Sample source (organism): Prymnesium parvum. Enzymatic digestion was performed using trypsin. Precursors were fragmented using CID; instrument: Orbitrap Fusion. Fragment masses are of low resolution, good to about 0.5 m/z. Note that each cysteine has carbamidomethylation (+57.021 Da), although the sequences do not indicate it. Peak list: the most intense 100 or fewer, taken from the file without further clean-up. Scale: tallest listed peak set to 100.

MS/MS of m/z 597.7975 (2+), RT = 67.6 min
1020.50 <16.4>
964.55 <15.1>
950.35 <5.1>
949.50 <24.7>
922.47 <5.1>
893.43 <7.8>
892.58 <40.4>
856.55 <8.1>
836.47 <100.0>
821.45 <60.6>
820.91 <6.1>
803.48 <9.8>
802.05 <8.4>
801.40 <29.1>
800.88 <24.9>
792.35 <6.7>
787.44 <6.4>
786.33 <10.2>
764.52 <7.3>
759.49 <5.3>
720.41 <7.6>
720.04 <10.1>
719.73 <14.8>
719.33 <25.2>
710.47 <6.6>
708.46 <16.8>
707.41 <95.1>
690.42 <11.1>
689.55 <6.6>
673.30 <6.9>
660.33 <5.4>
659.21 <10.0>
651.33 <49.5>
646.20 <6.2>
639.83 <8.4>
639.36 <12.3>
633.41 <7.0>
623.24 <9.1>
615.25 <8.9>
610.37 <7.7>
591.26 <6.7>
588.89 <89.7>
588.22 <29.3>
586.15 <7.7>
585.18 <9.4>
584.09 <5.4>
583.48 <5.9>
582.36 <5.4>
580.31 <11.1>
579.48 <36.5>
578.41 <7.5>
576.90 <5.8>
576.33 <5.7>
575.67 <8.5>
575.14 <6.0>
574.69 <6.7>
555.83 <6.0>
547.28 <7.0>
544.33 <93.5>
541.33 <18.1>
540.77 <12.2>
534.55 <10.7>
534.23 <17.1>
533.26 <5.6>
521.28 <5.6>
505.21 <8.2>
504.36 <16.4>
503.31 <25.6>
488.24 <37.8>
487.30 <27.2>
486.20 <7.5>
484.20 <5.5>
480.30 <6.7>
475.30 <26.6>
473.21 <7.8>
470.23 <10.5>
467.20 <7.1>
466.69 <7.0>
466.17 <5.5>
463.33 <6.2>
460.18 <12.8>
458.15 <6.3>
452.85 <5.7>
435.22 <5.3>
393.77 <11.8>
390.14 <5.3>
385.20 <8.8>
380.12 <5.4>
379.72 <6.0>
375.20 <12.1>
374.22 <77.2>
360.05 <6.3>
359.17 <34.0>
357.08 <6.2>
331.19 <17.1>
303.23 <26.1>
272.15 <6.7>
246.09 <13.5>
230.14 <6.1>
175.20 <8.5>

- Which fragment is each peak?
  y1 175.20
y2 303.23
y3 374.22
y4 487.30
y5 544.33
y6 707.41
y7 836.47
y8 949.50
y8^2 475.30
y9^2 540.77
b3 246.09
b4 359.17
b5 488.24
b6 651.33
b8 821.45
b9 892.58
b10 1020.50
b5-18 470.23
b8-18 803.48
a4 331.19
prec-18^2 588.89
b4 M+1 360.05
y3 M+1 375.20
y6 M+1 708.46
b9 M+1 893.43
y8 M+1 950.35

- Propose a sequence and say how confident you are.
  GGMIEYGLAQR [99%]

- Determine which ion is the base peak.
  m/z 836.47 is labelled y7, which refers to the last 7 residues (EYGLAQR), charge 1+.

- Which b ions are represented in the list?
  b3, b4, b5, b6, b8, b9 and b10.